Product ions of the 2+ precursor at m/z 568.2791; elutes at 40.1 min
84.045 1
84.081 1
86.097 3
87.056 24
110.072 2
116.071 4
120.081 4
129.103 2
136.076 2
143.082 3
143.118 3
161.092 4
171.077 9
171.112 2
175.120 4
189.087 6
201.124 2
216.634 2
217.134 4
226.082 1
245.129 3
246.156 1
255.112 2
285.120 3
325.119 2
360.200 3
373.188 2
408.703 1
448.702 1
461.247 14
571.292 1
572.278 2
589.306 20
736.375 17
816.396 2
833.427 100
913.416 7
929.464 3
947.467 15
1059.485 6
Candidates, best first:
* STNPFQTNAR: 99%
Molecular formula: C47H74N16O17; Cleavages seen: 8 of 9; Organism: Homo sapiens; Observed mass: 1134.544 Da; Order not shown by the fragments: S1-T2
Ions assigned: 84.045 -> imm. Q-NH3 | 87.056 -> imm. N | 120.081 -> imm. F | 161.092 -> a2 | 171.077 -> b2-H2O | 175.120 -> y1 | 189.087 -> b2 | 217.134 -> int. PF-CO | 245.129 -> int. PF | 246.156 -> y2 | 285.120 -> b3-H2O | 360.200 -> y3 | 373.188 -> int. PFQ | 408.703 -> y7-NH3 2+ | 461.247 -> y4 | 571.292 -> y5-H2O | 572.278 -> y5-NH3 | 589.306 -> y5 | 736.375 -> y6 | 816.396 -> y7-NH3 | 833.427 -> y7 | 929.464 -> y8-H2O | 947.467 -> y8

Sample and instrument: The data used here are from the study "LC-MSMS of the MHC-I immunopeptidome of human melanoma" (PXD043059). Material from Homo sapiens was analysed. Sample details: extract: MHC class I immunoprecipitated peptides. These are peptides measured without any protease digest. The instrument was orbitrap.